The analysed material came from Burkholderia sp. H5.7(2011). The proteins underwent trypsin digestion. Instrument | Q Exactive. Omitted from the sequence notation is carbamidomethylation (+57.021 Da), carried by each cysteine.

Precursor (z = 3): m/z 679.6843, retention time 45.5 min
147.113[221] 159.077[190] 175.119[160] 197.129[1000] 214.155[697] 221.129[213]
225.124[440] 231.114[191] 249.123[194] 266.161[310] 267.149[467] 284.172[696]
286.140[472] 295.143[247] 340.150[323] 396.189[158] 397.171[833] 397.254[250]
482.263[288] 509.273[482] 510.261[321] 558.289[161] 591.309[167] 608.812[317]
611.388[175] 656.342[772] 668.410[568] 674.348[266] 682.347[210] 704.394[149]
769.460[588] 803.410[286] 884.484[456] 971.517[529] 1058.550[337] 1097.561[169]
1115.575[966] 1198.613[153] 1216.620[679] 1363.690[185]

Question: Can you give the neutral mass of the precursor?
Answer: M = (m/z − 1.00728) × 3 = 2036.031 Da.

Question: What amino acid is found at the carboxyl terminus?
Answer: Lysine, K.

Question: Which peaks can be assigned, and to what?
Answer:
1115.575 → y(11)
397.171 → b(4)-NH3
656.342 → b(6)-H2O
214.155 → a(2)
284.172 → y(2)
1216.620 → y(12)
769.460 → y(7)
668.410 → y(6)
971.517 → y(9)
509.273 → b(5)-H2O
286.140 → internal IDG
267.149 → y(2)-NH3
884.484 → y(8)
225.124 → b(2)-NH3
1058.550 → y(10)
340.150 → b(3)-NH3
510.261 → b(5)-NH3
608.812 → y(12)++
266.161 → y(2)-H2O
803.410 → b(7)-H2O
674.348 → b(6)
397.254 → y(3)
295.143 → internal FF
147.113 → y(1)
221.129 → internal FT-CO
682.347 → y(13)++
249.123 → internal FT
231.114 → internal FT-H2O
159.077 → internal TG
1363.690 → y(13)
611.388 → y(5)
1097.561 → y(11)-H2O
558.289 → y(11)++
396.189 → b(4)-H2O
1198.613 → y(12)-H2O

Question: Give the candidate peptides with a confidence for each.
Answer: QIDGLFFTGSSDTGTLLHK
Match confidence: 99%
Alternative assignments: none in contention

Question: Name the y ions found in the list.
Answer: y1, y2, y3, y5, y6, y7, y8, y9, y10, y11, y12 and y13.

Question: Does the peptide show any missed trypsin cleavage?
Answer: There are none.

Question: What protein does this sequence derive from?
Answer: N-succinylglutamate 5-semialdehyde dehydrogenase (astD, A0ABD6QB36, Burkholderia ubonensis), residues 213 to 231; number of other genes with the same peptide: 1.

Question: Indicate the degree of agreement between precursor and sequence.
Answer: A theoretical m/z of 679.6811 puts the error at +4.7 ppm.